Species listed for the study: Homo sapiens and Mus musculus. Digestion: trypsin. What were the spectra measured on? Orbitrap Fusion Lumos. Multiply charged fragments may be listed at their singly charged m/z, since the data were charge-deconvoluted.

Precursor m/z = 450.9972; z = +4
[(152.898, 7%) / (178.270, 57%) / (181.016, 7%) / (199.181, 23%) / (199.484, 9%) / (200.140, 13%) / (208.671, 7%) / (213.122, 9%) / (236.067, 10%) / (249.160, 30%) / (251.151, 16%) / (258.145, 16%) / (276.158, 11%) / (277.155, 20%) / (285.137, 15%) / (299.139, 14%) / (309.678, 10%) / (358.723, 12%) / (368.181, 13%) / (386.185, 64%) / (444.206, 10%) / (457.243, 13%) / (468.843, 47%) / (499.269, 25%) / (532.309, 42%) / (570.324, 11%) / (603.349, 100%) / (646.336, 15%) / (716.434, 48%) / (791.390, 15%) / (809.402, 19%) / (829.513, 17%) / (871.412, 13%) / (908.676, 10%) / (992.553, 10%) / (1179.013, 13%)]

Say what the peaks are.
[(276.158, "y2 +EK"), (532.309, "y5 +GAK"), (603.349, "y6 +A"), (716.434, "y7 +L"), (358.723, "y7²⁺"), (829.513, "y8 +L"), (386.185, "b3 +TFH"), (499.269, "b4 +I"), (646.336, "b5 +F"), (809.402, "b6 +Y"), (258.145, "y2-H2O"), (791.390, "b6-H2O"), (200.140, "int(AK)"), (249.160, "int(YL-CO)"), (251.151, "int(HI)"), (277.155, "int(YL)"), (285.137, "int(FH)")]

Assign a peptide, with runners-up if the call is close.
1. TFHIFYYLLAGAKEK | 99%

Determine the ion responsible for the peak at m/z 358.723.
mz=358.723; ion=y7²⁺; description=the last 7 residues (LAGAKEK), charge 2+